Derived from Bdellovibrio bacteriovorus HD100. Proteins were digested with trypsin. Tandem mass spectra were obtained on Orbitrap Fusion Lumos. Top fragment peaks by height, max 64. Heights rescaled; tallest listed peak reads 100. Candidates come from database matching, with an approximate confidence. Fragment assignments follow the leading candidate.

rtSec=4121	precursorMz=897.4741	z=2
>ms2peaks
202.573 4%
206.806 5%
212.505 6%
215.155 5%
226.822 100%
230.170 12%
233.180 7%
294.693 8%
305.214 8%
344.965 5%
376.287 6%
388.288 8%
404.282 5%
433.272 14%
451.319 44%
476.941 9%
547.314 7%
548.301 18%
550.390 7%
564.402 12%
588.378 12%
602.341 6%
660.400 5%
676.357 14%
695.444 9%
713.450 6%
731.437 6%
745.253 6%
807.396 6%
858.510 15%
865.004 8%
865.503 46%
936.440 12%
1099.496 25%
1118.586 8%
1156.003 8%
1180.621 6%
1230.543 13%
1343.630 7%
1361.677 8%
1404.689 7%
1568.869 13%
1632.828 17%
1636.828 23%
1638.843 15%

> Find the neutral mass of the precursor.
Result 1792.934 Da; calc: (m/z − 1.00728) × 2.

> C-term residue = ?
That is lysine (K).

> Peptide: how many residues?
It has 9 residues.

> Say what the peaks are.
451.319 [y1], 1099.496 [b6], 548.301 [b2], 858.510 [y4], 676.357 [b3], 433.272 [b1], 1230.543 [b7], 936.440 [b5], 564.402 [y2], 695.444 [y3], 305.214 [intact tag], 1118.586 [y6], 1361.677 [y8], 1343.630 [b8], 807.396 [b4]

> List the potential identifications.
[+304.2071]-QDQMEYMLK[+304.2071] (0.99)

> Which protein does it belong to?
Uncharacterized protein (Bd2386, Q6MKK2), residues 367 to 375.